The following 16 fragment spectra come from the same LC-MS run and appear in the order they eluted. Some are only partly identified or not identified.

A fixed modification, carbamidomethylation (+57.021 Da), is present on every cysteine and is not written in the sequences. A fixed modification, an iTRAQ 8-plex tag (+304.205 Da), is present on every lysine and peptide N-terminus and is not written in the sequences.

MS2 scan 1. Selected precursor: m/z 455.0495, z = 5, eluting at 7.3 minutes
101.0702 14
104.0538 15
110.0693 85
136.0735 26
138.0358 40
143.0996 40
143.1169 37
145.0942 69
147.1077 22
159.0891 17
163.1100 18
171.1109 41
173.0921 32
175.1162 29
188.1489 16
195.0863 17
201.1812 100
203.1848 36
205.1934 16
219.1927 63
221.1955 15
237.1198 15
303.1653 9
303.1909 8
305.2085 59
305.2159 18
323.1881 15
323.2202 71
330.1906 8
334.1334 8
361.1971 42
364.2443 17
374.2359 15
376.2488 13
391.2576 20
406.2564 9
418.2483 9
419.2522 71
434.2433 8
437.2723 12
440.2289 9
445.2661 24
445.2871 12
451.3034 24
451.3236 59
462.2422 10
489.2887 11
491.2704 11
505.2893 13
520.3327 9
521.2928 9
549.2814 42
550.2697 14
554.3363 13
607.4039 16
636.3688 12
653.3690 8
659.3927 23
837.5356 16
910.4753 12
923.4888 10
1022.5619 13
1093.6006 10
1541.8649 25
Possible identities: no reliable match

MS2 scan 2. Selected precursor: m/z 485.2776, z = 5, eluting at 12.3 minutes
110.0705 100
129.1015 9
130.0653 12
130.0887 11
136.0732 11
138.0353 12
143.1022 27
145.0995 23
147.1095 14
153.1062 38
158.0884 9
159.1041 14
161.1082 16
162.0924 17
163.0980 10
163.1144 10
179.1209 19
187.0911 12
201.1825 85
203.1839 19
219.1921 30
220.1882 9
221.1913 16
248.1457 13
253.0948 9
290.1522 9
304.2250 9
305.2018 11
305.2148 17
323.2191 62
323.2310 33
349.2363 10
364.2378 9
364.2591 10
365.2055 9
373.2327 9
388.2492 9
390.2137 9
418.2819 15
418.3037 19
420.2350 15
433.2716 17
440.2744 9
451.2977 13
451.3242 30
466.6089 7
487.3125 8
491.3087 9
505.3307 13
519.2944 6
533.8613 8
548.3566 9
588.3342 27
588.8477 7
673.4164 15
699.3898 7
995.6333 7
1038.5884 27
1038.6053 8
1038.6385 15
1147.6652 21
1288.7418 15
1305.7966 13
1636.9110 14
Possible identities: no reliable match

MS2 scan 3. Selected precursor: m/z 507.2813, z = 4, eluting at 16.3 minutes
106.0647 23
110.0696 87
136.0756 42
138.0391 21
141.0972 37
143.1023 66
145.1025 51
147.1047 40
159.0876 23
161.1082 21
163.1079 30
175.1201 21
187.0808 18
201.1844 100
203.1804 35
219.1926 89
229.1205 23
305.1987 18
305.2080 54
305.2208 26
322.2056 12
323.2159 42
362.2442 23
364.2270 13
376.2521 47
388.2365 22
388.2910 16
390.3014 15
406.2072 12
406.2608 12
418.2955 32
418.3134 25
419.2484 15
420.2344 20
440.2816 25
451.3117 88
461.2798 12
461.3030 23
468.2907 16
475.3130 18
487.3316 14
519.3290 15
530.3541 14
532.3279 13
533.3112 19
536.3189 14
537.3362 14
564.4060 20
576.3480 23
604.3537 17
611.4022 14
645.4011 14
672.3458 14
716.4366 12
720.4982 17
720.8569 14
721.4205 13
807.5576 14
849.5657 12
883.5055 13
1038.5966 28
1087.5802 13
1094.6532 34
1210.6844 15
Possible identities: unidentified

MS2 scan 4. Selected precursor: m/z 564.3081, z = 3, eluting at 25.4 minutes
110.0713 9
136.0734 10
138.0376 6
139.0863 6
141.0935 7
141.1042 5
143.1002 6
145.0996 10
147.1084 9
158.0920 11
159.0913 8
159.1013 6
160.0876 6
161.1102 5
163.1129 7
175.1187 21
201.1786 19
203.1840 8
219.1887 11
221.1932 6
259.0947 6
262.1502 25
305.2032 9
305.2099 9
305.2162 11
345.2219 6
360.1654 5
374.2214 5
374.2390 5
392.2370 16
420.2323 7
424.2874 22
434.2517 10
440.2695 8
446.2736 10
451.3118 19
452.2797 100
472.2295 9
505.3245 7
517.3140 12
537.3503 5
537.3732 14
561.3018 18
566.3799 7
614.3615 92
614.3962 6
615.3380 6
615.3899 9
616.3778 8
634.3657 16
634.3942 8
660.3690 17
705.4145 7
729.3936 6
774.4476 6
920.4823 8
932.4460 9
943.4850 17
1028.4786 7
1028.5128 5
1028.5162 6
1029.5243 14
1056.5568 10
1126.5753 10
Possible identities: unidentified

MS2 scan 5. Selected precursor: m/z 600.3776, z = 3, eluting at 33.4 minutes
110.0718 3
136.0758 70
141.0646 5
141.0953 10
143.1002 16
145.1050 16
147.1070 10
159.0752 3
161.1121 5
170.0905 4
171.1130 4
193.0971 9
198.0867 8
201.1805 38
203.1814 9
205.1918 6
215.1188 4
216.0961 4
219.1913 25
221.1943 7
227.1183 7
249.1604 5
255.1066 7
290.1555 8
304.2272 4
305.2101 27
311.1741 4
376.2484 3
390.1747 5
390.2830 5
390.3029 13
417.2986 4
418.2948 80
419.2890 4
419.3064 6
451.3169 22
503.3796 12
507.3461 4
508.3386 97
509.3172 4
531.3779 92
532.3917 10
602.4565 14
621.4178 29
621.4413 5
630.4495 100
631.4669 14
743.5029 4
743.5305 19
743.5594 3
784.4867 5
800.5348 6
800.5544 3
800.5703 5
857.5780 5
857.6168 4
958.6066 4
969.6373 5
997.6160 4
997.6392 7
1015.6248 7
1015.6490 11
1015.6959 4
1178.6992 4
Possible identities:
* ILVIGGTGYIGK [99%]
Theoretical neutral mass: 1798.1178 Da
Error: -3.8 ppm
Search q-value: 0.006
Explained peaks: [(136.08, "imm(Y)"), (141.06, "internal GT-H2O"), (159.08, "internal GT"), (171.11, "internal IG"), (198.09, "internal GGT-H2O"), (216.10, "internal GGT"), (305.21, "intact tag"), (390.30, "a(1)"), (418.29, "b(1)"), (451.32, "y(1)"), (503.38, "a(2)"), (508.34, "y(2)"), (531.38, "b(2)"), (602.46, "a(3)"), (621.42, "y(3)"), (630.45, "b(3)"), (743.53, "b(4)"), (784.49, "y(4)"), (800.55, "b(5)"), (857.58, "b(6)"), (958.61, "b(7)"), (997.64, "b(8)-H2O"), (1015.65, "b(8)"), (1178.70, "b(9)")]

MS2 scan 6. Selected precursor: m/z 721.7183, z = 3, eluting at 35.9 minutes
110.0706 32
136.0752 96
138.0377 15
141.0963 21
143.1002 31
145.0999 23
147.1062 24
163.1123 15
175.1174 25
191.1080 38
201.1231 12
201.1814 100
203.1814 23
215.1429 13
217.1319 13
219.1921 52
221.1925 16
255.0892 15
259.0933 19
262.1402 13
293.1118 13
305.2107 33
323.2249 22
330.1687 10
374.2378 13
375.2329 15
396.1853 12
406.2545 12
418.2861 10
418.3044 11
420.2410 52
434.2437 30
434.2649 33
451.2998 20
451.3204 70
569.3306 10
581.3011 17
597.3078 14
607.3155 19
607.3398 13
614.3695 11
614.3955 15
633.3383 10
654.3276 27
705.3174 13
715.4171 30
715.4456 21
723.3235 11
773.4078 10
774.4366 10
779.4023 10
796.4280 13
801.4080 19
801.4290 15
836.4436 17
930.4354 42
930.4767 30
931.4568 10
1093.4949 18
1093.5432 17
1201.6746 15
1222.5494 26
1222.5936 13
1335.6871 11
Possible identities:
* EYGFEYELITYK [99%]
Theoretical neutral mass: 2162.1397 Da
Error: -3.1 ppm
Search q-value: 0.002
Explained peaks: [(136.08, "imm(Y)"), (406.25, "a(1)"), (434.24, "b(1)"), (597.31, "b(2)"), (614.37, "y(2)"), (654.33, "b(3)"), (715.42, "y(3)"), (930.44, "b(5)"), (1093.49, "b(6)"), (1222.55, "b(7)")]

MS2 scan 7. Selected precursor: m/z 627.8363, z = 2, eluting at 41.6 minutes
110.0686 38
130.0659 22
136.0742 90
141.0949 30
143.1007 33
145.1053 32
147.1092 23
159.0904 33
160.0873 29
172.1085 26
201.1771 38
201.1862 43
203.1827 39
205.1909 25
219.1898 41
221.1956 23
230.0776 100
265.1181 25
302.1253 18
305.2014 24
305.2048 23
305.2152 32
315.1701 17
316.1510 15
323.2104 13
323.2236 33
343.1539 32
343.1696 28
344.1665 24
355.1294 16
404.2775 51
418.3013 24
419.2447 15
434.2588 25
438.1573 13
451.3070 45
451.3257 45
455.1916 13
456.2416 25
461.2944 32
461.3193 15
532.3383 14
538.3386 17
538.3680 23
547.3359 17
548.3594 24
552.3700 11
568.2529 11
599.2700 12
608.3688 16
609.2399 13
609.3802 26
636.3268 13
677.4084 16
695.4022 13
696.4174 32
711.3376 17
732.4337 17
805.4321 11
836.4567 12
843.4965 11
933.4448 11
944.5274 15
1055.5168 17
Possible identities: no peptide assigned

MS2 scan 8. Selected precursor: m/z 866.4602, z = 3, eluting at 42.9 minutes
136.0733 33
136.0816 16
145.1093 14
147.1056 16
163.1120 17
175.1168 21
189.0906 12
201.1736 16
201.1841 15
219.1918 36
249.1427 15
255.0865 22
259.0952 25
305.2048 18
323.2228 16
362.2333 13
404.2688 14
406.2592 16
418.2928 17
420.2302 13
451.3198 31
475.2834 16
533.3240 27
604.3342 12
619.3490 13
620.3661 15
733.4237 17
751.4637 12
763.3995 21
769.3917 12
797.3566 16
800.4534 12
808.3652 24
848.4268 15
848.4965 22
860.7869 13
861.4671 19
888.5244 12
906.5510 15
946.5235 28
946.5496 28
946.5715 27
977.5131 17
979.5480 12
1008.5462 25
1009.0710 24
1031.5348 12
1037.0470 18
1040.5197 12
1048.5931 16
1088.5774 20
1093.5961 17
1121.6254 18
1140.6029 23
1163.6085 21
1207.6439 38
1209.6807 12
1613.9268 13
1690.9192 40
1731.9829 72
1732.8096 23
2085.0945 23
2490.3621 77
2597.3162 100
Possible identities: no confident match

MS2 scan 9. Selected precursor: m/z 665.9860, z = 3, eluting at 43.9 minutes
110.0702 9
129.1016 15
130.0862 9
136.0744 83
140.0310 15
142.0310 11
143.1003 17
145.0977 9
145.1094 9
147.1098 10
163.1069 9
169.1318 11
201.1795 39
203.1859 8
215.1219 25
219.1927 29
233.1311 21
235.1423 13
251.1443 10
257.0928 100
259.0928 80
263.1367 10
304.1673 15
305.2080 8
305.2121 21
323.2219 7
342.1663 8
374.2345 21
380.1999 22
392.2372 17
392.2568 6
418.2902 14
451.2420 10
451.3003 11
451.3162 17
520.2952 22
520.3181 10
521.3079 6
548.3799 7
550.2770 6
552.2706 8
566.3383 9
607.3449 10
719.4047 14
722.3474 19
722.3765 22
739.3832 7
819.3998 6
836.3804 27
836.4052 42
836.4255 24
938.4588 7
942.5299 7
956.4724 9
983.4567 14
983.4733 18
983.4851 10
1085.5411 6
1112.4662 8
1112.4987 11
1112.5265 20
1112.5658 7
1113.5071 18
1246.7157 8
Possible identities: unidentified

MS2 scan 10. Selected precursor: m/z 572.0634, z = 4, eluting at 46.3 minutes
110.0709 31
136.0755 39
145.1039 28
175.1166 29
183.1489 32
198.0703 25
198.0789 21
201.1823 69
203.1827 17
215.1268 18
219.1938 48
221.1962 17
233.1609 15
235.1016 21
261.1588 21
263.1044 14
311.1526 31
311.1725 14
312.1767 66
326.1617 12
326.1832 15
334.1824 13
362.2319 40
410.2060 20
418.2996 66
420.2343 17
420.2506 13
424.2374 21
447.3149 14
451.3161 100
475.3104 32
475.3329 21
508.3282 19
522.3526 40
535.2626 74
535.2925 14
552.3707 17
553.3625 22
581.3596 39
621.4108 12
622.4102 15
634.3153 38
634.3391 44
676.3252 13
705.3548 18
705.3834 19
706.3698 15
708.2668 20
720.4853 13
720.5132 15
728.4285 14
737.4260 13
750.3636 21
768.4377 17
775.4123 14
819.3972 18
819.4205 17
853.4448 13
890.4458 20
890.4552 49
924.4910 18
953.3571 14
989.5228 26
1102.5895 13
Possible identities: not identified

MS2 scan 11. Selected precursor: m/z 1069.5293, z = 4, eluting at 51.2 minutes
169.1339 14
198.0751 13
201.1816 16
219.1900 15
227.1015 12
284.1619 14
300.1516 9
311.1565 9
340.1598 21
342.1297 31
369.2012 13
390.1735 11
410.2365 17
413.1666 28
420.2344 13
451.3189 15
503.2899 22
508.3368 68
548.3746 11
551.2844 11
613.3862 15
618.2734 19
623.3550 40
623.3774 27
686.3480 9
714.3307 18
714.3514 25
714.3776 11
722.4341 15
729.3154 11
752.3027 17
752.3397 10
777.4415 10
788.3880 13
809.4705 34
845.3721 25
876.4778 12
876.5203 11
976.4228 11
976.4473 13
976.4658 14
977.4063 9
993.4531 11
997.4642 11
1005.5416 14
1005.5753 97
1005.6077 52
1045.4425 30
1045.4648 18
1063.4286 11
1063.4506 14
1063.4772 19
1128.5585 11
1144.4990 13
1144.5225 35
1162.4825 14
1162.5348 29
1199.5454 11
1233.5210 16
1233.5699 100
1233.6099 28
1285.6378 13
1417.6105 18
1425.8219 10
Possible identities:
* DMYMMSVAPEDAPNQPEYVEIGIESGLPVSVNGK [90%]
Theoretical neutral mass: 4274.1047 Da
Error: -3.9 ppm
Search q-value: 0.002
Explained peaks: [(284.16, "internal PVS"), (340.16, "internal PNQ"), (342.13, "internal PED"), (413.17, "internal APED"), (420.23, "b(1)"), (451.32, "y(1)"), (508.34, "y(2)"), (551.28, "b(2)"), (618.27, "internal PEYVE"), (686.35, "a(3)"), (714.35, "b(3)"), (729.32, "internal PNQPEY"), (845.37, "b(4)"), (976.42, "b(5)"), (1045.44, "b(6)-H2O"), (1063.45, "b(6)"), (1144.52, "b(7)-H2O"), (1162.53, "b(7)"), (1233.57, "b(8)")]

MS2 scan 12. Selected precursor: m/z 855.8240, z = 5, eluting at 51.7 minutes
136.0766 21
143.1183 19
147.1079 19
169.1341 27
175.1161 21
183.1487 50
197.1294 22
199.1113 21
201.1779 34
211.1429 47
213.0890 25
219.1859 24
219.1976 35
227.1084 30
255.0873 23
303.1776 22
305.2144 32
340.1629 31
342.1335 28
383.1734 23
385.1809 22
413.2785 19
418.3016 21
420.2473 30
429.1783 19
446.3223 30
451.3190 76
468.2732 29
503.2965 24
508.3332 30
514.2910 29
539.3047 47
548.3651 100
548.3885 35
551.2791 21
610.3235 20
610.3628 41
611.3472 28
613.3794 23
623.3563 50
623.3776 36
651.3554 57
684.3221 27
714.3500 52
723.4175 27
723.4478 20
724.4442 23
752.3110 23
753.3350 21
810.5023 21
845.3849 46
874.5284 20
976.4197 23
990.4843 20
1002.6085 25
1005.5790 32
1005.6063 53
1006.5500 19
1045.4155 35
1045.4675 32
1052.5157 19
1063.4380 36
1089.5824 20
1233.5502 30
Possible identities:
* DMYMMSVAPEDAPNQPEYVEIGIESGLPVSVNGK [90%]
Theoretical neutral mass: 4274.1047 Da
Error: -4.9 ppm
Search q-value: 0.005
Explained peaks: [(136.08, "imm(Y)"), (303.18, "y(3)-NH3++"), (305.21, "intact tag"), (420.25, "b(1)"), (451.32, "y(1)"), (508.33, "y(2)"), (551.28, "b(2)"), (714.35, "b(3)"), (845.38, "b(4)"), (976.42, "b(5)"), (1063.44, "b(6)"), (1233.55, "b(8)")]

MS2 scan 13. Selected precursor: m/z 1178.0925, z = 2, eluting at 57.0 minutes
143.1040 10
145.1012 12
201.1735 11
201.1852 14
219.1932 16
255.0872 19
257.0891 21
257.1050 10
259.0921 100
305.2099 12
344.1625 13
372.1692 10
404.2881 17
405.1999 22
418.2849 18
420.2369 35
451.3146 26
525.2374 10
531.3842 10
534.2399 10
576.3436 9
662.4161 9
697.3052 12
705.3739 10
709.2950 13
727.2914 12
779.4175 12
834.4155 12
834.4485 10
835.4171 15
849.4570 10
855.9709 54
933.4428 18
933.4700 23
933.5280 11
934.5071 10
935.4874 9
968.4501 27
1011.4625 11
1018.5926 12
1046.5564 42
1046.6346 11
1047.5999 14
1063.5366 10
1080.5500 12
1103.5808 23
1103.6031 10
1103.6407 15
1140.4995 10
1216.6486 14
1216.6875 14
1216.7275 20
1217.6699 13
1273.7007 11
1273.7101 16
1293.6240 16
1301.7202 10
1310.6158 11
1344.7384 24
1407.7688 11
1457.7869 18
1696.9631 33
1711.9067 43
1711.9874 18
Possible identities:
* DREELPYLSNESSREAR [30%]
Explained peaks: [(305.21, "intact tag"), (420.24, "b(1)"), (576.34, "b(2)"), (705.37, "b(3)"), (834.42, "b(4)"), (1293.62, "y(11)-H2O"), (1407.77, "b(9)")]

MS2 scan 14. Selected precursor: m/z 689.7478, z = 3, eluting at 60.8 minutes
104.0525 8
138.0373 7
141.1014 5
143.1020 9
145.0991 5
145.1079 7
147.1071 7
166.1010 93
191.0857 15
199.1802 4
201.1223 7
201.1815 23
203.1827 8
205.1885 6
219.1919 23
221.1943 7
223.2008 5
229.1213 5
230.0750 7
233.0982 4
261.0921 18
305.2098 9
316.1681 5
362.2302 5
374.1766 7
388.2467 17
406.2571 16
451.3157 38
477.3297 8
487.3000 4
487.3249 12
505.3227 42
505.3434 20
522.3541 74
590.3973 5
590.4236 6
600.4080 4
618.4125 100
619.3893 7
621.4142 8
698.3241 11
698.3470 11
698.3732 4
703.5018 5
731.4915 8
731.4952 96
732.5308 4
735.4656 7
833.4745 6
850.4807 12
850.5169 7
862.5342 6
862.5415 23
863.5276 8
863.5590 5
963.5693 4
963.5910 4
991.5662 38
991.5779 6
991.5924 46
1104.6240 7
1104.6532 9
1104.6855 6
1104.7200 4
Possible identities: no peptide assigned

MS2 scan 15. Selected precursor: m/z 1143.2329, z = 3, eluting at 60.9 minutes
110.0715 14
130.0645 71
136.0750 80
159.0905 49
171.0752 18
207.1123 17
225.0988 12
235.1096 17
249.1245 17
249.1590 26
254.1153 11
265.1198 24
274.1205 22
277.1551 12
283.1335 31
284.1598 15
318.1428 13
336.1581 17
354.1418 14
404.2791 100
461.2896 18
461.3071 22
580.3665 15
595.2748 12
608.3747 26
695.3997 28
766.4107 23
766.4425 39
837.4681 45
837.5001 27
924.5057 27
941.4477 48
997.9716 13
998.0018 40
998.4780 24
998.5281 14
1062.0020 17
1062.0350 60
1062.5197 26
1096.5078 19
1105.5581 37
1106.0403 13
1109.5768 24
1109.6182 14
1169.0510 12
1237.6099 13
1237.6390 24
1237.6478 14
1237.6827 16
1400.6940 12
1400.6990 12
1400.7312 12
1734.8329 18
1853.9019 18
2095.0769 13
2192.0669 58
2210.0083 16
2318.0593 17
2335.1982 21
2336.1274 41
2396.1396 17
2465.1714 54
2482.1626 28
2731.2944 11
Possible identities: no peptide assigned

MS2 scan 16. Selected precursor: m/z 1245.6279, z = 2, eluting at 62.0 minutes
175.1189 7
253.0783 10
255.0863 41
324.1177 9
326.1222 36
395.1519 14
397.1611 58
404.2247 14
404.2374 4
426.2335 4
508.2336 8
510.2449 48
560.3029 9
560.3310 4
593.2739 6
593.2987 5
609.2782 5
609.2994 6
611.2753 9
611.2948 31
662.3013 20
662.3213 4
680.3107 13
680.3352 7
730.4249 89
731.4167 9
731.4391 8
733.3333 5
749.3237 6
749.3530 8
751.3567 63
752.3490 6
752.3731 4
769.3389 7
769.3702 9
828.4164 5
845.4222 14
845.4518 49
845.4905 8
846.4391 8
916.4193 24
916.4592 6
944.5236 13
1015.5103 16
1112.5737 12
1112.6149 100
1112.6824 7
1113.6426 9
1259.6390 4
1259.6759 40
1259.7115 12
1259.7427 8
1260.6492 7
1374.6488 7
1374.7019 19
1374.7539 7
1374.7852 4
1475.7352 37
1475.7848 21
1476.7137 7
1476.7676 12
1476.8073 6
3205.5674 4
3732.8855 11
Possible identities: unidentified

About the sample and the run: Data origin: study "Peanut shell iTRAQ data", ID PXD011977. The material is from Arachis hypogaea. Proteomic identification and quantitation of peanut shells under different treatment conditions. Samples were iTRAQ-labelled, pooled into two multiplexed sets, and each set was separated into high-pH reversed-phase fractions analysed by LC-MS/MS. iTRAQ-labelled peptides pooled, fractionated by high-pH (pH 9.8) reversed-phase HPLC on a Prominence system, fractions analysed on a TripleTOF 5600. Conditions of this sample: run type: fraction series; material: shell; extract: high-pH reversed-phase peptide fraction; itraq channels: mixed treatment conditions. Enzymatic digestion was performed using trypsin. MS used: TripleTOF 5600.